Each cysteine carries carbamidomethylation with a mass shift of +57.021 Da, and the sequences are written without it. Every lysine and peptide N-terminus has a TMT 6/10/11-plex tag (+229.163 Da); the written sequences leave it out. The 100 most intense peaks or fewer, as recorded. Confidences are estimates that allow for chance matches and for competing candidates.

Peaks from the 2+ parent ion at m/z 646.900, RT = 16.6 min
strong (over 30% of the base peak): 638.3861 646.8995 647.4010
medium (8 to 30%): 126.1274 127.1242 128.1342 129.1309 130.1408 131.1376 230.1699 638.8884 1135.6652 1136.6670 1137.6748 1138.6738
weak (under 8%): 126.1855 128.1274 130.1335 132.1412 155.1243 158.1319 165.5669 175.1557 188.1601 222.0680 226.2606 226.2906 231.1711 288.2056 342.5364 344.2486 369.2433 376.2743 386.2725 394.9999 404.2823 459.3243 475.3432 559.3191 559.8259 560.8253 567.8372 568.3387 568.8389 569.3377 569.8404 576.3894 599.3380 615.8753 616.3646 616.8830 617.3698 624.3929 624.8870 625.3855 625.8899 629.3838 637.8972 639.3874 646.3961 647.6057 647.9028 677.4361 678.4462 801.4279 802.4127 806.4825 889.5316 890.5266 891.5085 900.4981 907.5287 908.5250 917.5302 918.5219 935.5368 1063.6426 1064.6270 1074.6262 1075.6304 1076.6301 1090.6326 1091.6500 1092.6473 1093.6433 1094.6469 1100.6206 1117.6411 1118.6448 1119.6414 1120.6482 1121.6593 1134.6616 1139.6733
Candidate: RTETTVK [almost certain, 99%]
Mods: only the fixed ones | Molecular formula: C50[13C]8H103N13[15N]2O17 | Calculated monoisotopic mass: 1291.7865 Da | Explained intensity: 68% | Protein: Catenin delta-1 (CTNND1, O60716) | Taxon: Homo sapiens | Precursor neutral mass: 1291.785 Da | Order not fixed by the main ion series: none
Identified fragments: prec 2+ (646.8995), prec 2+ iso1 (647.4010), prec-NH3 2+ (638.3861), reporter (126.1274), reporter (130.1408), reporter (129.1309), reporter (131.1376), reporter (128.1342), reporter (127.1242), prec-NH3 2+ iso1 (638.8884), cleaved tag (230.1699), y(1) (376.2743), prec-H2O 2+ (637.8972), y(6) (907.5287), b(3) (616.3646), prec 2+ iso2 (647.9028), b(1) (386.2725), y(4) (677.4361), b(3) iso1 (617.3698), y(6)-H2O (889.5316), y(2) (475.3432), b(5)-NH3 (801.4279), y(6) iso1 (908.5250), b(6)-NH3 (900.4981), reporter (130.1335), y(3) (576.3894), prec-NH3 2+ iso2 (639.3874), b(6) (917.5302), b(3)-NH3 (599.3380), reporter (128.1274), a(2) (459.3243), y(5) (806.4825), cleaved tag iso1 (231.1711), reporter iso1 (132.1412)

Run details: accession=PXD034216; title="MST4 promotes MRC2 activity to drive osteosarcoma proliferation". Sampled organism(s): Homo sapiens. The sample: strain: SaOS-2; material: osteosarcoma cells; tmt mix: MST4 overexpression and empty vector control, three replicates each. Cleavage enzyme: trypsin. Run on Orbitrap Fusion, fragmented with HCD.